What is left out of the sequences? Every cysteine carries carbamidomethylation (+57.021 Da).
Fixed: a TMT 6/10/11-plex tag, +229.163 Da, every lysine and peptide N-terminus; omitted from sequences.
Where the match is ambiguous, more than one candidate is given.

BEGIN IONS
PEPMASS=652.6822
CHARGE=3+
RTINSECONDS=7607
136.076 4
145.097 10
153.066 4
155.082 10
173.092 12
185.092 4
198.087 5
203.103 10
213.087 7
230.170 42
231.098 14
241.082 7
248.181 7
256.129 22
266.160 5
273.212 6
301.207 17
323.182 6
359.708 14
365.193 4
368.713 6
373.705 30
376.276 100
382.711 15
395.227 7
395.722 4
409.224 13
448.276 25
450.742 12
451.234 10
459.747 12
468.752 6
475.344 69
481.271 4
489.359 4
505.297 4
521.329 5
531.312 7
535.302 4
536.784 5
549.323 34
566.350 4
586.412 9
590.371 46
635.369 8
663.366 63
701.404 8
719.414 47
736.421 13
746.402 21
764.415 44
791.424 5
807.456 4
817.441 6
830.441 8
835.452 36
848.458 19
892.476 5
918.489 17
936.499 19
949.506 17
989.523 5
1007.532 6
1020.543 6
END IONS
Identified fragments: y1 = 376.276; y2 = 475.344; y3 = 590.371; y4 = 719.414; y5 = 848.458; y6 = 949.506; y7 = 1020.543; b1 = 301.207; b2 = 448.276; b3 = 549.323; b4 = 663.366; b5 = 764.415; b6 = 835.452; b7 = 936.499; b8 = 1007.532; y4-H2O = 701.404; y5-H2O = 830.441; b3-H2O = 531.312; b5-H2O = 746.402; b6-H2O = 817.441; b7-H2O = 918.489; b8-H2O = 989.523; a1 = 273.212; a3 = 521.329; a4 = 635.369; a5 = 736.421; a6 = 807.456; int TA-CO = 145.097; int TA-H2O = 155.082; int TA = 173.092; int TE-CO = 203.103; int TE-H2O = 213.087; int TE = 231.098; tag ion = 230.170
Assignment: AFTNTATATEEDVK, 99%
Modified residues: only the fixed ones | Chemical formula: C79[13C]8H140N18[15N]2O30 | Monoisotopic mass: 1955.0253 Da | Precursor error: -0.3 ppm | Intensity explained: 76% | Bonds covered: 13 of 13 | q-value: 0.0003 | Source protein: Sterile alpha motif domain-containing protein 9 (SAMD9, Q5K651) | Location: 199-212 | Measured neutral mass: 1955.025 Da | Order taken from the database: none

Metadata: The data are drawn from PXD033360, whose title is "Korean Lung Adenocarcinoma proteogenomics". Organism: Homo sapiens. Conditions of this sample: material: lung tissue; clinical group: never-smoker lung adenocarcinoma without EGFR or ALK alteration; extract: tryptic peptides, high-pH reversed-phase fraction, global proteome; fraction: 8. The digestion used trypsin. Instrument: Q Exactive, HCD.